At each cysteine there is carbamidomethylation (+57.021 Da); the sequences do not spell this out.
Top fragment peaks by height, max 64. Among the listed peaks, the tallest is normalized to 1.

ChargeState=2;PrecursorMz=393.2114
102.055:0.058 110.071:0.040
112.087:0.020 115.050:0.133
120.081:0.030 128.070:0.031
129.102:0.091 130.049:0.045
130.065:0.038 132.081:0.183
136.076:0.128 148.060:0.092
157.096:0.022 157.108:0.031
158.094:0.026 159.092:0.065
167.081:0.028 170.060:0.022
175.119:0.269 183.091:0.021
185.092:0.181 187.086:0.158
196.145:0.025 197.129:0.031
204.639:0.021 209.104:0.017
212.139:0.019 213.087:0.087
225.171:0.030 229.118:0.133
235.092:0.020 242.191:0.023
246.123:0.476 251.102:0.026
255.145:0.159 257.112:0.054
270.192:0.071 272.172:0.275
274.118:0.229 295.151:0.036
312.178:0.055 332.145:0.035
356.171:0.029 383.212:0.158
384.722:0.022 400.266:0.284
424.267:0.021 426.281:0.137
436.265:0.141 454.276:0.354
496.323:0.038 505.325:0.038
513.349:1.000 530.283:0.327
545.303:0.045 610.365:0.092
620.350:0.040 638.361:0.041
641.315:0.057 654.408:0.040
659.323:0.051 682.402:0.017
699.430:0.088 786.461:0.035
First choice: RLPSPSE
Reliability: 0.90
Modifications: none
Precursor mass error: +0.4 ppm
Intensity explained: 17%
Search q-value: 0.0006
Precursor neutral mass: 784.408 Da
Residues the ladder does not order: R1-L2, P3-S4
Fragment annotation: 102.055 [immonium E]; 112.087 [immonium R-17]; 130.049 [y1-18]; 148.060 [y1]; 235.092 [y2]; 270.192 [b2]; 332.145 [y3]; 426.281 [a4]; 436.265 [b4-18]; 454.276 [b4]; 610.365 [a6]; 620.350 [b6-18]; 638.361 [b6]

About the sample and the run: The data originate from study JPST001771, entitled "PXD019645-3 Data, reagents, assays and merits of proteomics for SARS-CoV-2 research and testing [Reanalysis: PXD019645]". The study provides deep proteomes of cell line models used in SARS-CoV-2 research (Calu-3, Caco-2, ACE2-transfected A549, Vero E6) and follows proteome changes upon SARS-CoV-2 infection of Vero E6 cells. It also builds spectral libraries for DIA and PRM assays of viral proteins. Sample details: material: cells. Proteolysis: trypsin. Run on Orbitrap Fusion Lumos.